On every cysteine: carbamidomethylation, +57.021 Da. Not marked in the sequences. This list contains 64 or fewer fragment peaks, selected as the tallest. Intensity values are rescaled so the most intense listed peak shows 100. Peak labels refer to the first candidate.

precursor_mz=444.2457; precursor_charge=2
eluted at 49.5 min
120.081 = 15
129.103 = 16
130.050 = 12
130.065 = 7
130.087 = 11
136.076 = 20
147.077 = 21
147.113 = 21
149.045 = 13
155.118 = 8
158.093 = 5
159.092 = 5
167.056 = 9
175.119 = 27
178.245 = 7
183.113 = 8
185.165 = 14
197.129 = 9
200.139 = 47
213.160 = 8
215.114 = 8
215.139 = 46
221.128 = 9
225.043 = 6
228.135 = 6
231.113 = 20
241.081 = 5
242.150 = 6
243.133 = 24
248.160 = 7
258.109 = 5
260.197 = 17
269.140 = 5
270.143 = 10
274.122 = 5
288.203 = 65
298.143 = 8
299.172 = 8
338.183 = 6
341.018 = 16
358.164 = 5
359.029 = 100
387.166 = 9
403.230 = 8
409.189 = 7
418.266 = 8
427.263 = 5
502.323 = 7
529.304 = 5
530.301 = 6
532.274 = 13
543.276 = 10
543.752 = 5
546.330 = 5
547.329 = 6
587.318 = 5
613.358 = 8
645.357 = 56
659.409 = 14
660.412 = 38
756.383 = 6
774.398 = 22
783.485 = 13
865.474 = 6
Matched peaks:
158.09  y(1)-NH3
175.12  y(1)
215.14  a(2)
243.13  b(2)
288.20  y(2)
358.16  LED internal
403.23  y(3)
532.27  y(4)
645.36  y(5)
756.38  y(6)-H2O
774.40  y(6)
Interpretation: LELEDIR [0.99]
Formula: C38H66N10O14 | Bond coverage: 6 of 6 | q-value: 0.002 | Precursor neutral mass: 886.477 Da

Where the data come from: The sample is from Moorella thermoacetica ATCC 39073. Recorded for this sample: strain: ATCC 39073. Digestion was done with trypsin. Acquisition: HCD on Orbitrap Fusion Lumos.